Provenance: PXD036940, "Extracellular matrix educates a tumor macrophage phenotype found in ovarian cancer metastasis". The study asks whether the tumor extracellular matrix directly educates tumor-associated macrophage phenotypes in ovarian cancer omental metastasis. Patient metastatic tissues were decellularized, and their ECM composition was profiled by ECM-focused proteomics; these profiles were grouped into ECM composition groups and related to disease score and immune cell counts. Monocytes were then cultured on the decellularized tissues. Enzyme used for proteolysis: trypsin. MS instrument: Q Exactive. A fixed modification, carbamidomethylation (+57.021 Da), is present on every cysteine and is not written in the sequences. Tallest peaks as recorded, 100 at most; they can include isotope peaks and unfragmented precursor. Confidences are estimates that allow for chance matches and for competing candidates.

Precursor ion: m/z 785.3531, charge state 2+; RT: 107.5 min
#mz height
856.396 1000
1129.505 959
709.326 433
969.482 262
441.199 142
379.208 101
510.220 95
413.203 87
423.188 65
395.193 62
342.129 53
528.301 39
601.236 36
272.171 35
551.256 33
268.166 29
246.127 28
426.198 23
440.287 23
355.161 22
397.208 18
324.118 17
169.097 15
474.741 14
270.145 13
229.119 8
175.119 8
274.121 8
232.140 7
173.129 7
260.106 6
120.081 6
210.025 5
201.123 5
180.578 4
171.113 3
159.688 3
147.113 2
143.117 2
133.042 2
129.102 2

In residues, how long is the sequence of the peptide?
14 amino acid residues.

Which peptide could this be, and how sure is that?
(-17.03)-QETVCIFGTGDFGR
Certainty: 99%

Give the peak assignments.
175.119: y1 | 232.140: y2 | 379.208: y3 | 551.256: y5 | 709.326: y7 | 355.161: y7^2 | 856.396: y8 | 969.482: y9 | 1129.505: y10 | 342.129: b3 | 441.199: b4 | 601.236: b5 | 324.118: b3-H2O | 423.188: b4-H2O | 413.203: a4 | 173.129: int. TV-CO | 201.123: int. TV | 246.127: int. CI-CO | 260.106: int. VC | 274.121: int. CI | 120.081: immonium F | 133.042: immonium C(cam)

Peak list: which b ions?
b3, b4 and b5.

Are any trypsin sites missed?
None present.